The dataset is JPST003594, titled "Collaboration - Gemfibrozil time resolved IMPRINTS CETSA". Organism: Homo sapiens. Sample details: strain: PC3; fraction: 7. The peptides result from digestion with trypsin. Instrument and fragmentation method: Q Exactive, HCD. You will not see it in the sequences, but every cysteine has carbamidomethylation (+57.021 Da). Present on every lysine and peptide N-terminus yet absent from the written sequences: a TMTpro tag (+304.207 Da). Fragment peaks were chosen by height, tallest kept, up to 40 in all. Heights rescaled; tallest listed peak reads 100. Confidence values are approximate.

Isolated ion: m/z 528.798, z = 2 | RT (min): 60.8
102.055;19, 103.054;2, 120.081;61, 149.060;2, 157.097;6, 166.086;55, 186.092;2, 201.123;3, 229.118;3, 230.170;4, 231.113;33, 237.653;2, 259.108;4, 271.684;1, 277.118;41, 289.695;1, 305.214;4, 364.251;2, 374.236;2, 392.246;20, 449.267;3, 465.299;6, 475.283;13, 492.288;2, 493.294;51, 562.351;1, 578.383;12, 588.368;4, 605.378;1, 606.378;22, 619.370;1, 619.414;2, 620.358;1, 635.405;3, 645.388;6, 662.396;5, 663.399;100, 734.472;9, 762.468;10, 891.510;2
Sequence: STIGVEF (99%)
Formula: C42[13C]7H78N8[15N]2O15
Share of listed intensity explained: 86%
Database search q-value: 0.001
Neutral mass: 1055.581 Da
Cleavage: one end was not made by the enzyme
Ions assigned:
102.055;19 <imm(E)>, 103.054;2 <unassigned>, 120.081;61 <imm(F)>, 149.060;2 <unassigned>, 157.097;6 <int(GV)>, 166.086;55 <y1>, 186.092;2 <unassigned>, 201.123;3 <int(VE-28)>, 229.118;3 <int(VE)>, 230.170;4 <unassigned>, 231.113;33 <unassigned>, 237.653;2 <unassigned>, 259.108;4 <unassigned>, 271.684;1 <unassigned>, 277.118;41 <y2-18>, 289.695;1 <unassigned>, 305.214;4 <tag ion>, 364.251;2 <a1>, 374.236;2 <unassigned>, 392.246;20 <b1>, 449.267;3 <unassigned>, 465.299;6 <a2>, 475.283;13 <b2-18>, 492.288;2 <unassigned>, 493.294;51 <b2>, 562.351;1 <unassigned>, 578.383;12 <a3>, 588.368;4 <b3-18>, 605.378;1 <unassigned>, 606.378;22 <b3>, 619.370;1 <unassigned>, 619.414;2 <unassigned>, 620.358;1 <unassigned>, 635.405;3 <a4>, 645.388;6 <b4-18>, 662.396;5 <unassigned>, 663.399;100 <b4>, 734.472;9 <a5>, 762.468;10 <b5>, 891.510;2 <b6>